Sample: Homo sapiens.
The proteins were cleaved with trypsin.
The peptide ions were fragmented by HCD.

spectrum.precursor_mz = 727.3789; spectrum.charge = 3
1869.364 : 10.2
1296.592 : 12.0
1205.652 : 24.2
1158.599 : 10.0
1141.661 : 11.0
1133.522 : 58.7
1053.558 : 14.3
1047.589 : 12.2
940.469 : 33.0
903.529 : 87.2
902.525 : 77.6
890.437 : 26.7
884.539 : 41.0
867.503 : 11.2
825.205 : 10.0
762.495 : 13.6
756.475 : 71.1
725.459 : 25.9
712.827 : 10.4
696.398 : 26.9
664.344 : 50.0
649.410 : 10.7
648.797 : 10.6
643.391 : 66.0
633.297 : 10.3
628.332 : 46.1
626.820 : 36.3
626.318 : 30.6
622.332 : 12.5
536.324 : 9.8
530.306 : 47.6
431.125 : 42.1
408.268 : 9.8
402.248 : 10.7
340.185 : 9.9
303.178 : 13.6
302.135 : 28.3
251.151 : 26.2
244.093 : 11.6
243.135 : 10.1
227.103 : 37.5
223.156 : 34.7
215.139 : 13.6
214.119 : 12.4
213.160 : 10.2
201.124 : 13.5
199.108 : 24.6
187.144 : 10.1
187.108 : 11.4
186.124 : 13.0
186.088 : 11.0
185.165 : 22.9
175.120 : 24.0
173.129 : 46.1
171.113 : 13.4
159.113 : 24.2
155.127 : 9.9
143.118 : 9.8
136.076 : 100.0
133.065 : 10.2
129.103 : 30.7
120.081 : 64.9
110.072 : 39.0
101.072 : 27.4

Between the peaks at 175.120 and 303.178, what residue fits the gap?
Gap: 128.058 | Match: glutamine (Q) | Residue mass: 128.059

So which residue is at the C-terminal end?
The residue is arginine (R).

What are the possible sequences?
GQIHLDPQ[+0.9840]QDYQLLQVQR [probable, 95%] / GQIHLDPQQ[+0.9840]DYQLLQVQR [outside chance, 5%]
Positional isomers that this scan does not fully resolve.

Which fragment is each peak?
- immonium Y, 136.076
- y6, 756.475
- y5, 643.391
- b10, 1133.522
- b6, 664.344
- y4, 530.306
- y7, 884.539
- immonium H, 110.072
- immonium Q, 101.072
- b8, 890.437
- y1, 175.120
- y2, 303.178
- y8, 1047.589
- b11, 1296.592
- y7-NH3, 867.503
- b2, 186.088
- y3, 402.248
- b11²⁺, 648.797
- b12²⁺, 712.827